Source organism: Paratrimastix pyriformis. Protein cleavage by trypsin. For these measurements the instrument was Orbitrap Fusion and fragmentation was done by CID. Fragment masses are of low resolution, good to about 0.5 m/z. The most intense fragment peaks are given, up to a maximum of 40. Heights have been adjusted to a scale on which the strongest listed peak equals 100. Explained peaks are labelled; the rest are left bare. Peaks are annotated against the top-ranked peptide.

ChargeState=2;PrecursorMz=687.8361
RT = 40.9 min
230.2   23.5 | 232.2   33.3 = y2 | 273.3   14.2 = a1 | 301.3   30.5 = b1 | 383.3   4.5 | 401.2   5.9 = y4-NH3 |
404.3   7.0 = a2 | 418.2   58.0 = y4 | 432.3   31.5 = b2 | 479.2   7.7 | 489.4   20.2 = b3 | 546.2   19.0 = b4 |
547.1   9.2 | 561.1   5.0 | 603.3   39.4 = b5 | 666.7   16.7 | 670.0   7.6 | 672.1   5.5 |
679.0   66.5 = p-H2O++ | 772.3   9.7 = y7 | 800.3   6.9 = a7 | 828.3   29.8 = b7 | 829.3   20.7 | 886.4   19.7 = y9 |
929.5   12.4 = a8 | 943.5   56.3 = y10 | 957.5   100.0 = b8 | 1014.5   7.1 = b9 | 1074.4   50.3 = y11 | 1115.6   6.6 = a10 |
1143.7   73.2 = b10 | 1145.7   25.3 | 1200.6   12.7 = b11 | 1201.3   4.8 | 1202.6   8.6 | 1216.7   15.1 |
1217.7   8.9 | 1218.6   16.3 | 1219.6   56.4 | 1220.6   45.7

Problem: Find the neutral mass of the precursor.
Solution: 1373.658 Da [(m/z − 1.00728) × 2].

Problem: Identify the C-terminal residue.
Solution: R, arginine.

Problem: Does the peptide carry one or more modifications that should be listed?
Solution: Yes. Modification entry: a TMT 6/10/11-plex tag on the N-terminus.

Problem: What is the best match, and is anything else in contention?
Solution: [TMT6plex]-AMGGGPQEGEGR - 99%